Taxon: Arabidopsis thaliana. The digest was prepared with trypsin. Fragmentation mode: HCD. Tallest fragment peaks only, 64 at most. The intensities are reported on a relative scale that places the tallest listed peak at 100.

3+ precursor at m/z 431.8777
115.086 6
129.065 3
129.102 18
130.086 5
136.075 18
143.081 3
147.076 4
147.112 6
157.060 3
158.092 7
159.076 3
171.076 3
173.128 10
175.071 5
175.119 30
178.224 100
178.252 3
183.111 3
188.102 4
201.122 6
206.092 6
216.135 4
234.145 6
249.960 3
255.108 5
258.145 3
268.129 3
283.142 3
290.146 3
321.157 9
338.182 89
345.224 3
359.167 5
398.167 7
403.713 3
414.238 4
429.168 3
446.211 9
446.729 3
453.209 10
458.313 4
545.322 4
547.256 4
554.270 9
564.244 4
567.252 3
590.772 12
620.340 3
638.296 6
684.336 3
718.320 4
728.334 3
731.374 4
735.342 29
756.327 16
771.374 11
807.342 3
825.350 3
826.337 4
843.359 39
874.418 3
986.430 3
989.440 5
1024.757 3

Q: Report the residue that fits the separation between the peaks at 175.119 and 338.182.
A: The spacing of 163.063 matches tyrosine (Y), whose residue mass is 163.063.

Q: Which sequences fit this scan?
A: LSSDRPANDYR
Reliability: 99%

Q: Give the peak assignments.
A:
* 136.075 = Y immonium
* 147.076 = int SS-CO
* 157.060 = int SS-H2O
* 158.092 = y1-NH3
* 173.128 = a2
* 175.071 = int SS
* 175.119 = y1
* 183.111 = b2-H2O
* 201.122 = b2
* 283.142 = int PAN
* 321.157 = y2-NH3
* 338.182 = y2
* 359.167 = y6-H2O 2+
* 398.167 = int PAND
* 453.209 = y3
* 547.256 = y9 2+
* 567.252 = y4
* 590.772 = y10 2+
* 638.296 = y5
* 718.320 = y6-NH3
* 735.342 = y6
* 874.418 = y7-NH3
* 989.440 = y8-NH3

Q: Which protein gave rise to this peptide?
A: Subtilisin-like protease SBT4.1 (SBT4.1, F4IG09), residues 530 to 540 (shared; other genes: 4).